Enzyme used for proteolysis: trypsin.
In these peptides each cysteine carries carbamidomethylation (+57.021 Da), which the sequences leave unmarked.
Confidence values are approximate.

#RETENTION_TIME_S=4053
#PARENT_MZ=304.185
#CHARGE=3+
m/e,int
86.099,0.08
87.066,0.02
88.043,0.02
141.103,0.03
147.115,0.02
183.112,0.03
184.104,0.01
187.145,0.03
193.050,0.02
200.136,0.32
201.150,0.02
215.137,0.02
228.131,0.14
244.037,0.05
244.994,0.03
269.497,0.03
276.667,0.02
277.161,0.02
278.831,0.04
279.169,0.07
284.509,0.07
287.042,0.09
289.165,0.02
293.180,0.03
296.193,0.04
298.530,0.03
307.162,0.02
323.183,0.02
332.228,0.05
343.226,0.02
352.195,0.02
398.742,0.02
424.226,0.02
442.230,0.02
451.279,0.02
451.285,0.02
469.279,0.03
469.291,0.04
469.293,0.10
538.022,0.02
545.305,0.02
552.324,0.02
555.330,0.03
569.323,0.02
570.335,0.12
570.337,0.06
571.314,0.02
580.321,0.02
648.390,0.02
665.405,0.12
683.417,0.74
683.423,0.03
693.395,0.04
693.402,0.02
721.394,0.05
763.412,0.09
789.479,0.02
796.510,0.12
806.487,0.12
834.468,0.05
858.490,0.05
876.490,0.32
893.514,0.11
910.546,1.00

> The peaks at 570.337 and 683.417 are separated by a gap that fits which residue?
The match is leucine or isoleucine (L/I): gap 113.080, residue mass 113.084.

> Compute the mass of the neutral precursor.
909.533 Da, i.e. (m/z − 1.00728) × 3.

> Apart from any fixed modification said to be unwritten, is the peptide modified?
No.

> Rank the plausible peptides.
#1 NILTHGKK (prob. 99%)

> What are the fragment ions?
m/z 147.12: y1
m/z 332.23: y3
m/z 469.29: y4
m/z 570.34: y5
m/z 683.42: y6
m/z 796.51: y7
m/z 228.13: b2
m/z 451.28: y4-H2O
m/z 552.32: y5-H2O
m/z 276.67: y5-H2O++
m/z 277.16: y5-NH3++
m/z 665.41: y6-H2O
m/z 200.14: a2
m/z 910.55: prec
m/z 323.18: internal HGK
m/z 86.10: imm L/I

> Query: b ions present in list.
b2.

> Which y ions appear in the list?
y1, y3, y4, y5, y6 and y7.

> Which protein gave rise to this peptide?
Cbb3-type cytochrome c oxidase subunit CcoP (ccoP, O87196, Helicobacter pylori), residues 251 to 258 (not unique: other genes encoding it, 11).